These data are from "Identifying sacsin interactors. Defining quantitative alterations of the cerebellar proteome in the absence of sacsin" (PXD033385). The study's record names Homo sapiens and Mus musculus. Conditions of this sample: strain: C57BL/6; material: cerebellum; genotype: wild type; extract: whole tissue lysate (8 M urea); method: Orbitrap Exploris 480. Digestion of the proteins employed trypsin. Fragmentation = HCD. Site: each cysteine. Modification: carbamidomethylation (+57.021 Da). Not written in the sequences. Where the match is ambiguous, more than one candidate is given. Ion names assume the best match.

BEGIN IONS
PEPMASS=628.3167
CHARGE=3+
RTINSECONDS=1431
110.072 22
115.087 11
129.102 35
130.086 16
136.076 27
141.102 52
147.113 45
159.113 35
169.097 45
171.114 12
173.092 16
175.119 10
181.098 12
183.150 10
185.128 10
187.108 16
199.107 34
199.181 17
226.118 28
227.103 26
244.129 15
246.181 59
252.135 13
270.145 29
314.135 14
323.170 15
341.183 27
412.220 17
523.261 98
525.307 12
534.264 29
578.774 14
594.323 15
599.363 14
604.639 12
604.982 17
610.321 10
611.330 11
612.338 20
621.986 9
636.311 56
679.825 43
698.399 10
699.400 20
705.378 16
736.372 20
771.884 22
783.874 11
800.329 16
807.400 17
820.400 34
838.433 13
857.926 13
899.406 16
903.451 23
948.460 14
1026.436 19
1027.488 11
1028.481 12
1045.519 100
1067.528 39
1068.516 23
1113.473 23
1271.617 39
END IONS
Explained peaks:
* 129.102 = y1-18
* 130.086 = y1-17
* 141.102 = a2
* 147.113 = y1
* 169.097 = b2
* 171.114 = PT-28 internal
* 173.092 = TA internal
* 181.098 = PT-18 internal
* 185.128 = AL internal
* 199.107 = PT internal
* 226.118 = PQ internal
* 227.103 = PE internal
* 244.129 = TAA internal
* 246.181 = y2
* 252.135 = b3-18
* 270.145 = b3
* 314.135 = SPE internal
* 323.170 = b4-18
* 341.183 = b4
* 412.220 = b5
* 523.261 = y9^2
* 525.307 = b6
* 578.774 = y10-18^2
* 594.323 = b7-18
* 604.639 = y17^3
* 612.338 = b7
* 636.311 = y11^2
* 679.825 = y12^2
* 705.378 = y6
* 736.372 = y13^2
* 771.884 = y14^2
* 807.400 = y15^2
* 820.400 = y7
* 838.433 = b9
* 857.926 = y16^2
* 948.460 = y8
* 1028.481 = y9-17
* 1045.519 = y9
* 1271.617 = y11
Ranked matches:
- APTAALSPEPQDSKEDVK (99%)
Modified residues: none
Matched intensity: 71%
Bonds covered: 13 of 17
Measured neutral mass: 1881.928 Da